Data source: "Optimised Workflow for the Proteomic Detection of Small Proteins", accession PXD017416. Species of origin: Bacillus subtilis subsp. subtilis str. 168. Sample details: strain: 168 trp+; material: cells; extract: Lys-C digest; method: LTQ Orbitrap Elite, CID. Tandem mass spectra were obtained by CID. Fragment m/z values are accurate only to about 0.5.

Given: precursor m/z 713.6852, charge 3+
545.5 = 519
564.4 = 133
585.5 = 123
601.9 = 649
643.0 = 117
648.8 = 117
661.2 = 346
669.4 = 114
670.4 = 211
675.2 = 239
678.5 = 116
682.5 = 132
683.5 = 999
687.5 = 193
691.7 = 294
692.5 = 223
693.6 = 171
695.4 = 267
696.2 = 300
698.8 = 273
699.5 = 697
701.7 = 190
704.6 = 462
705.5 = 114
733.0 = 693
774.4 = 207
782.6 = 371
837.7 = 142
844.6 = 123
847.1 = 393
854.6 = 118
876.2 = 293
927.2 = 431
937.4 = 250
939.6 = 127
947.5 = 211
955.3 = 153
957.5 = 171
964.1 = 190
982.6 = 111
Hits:
1) [Carbamyl]-DQC[Carbamidomethyl]EVVYLPRTEGISTTK | 35%
Peak annotations: 545.5: y10(2+), 601.9: y11(2+) +L, 683.5: y12(2+) +Y, 733.0: y13(2+) +V, 782.6: y14(2+) +V, 847.1: y15(2+) +E, 927.2: y16(2+) +C[Carbamidomethyl], 661.2: y17(3+) +Q, 675.2: b5, 774.4: b6 +V, 937.4: b7 +Y